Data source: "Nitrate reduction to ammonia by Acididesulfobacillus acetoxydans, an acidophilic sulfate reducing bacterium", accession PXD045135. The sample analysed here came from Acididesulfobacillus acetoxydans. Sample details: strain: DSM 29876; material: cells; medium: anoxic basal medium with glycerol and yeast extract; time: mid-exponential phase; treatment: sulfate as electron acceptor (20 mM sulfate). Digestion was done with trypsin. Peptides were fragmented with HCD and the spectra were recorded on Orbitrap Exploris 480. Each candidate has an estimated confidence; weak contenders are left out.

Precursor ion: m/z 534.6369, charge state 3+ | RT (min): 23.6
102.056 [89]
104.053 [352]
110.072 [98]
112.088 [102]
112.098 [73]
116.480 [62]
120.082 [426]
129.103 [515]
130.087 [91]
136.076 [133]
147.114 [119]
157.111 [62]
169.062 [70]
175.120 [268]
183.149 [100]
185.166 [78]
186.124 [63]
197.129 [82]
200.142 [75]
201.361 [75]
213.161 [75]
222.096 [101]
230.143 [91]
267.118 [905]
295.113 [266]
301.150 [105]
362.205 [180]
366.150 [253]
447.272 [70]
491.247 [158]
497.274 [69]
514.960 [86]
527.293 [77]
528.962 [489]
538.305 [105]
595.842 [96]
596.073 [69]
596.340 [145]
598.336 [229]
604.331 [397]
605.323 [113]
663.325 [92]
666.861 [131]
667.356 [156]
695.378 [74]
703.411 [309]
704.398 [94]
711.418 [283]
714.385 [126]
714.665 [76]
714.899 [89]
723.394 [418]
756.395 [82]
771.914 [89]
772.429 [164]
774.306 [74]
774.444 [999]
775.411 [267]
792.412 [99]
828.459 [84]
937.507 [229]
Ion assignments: precursor-NH3^3 (528.962), imm F (120.082), y13^2 (723.394), b7 (711.418), y1 (175.120), b6 (598.336), y12^2 (666.861), b13^2 (714.385), y9^2 (538.305), imm R-NH3 (112.088), y6 (792.412), y3^2 (230.143), imm E (102.056), b5 (527.293), y1-H2O (157.111)
What it could be:
#1 RLGAEALVGFEQRR, 0.99
Mods: none
Explained intensity: 27%
Bond coverage: 8 of 13
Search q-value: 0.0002
Protein: Histidinol-phosphatase (DEACI_0229, A0A8S0Y090)
Protein's organism: Acididesulfobacillus acetoxydans
Measured neutral mass: 1600.889 Da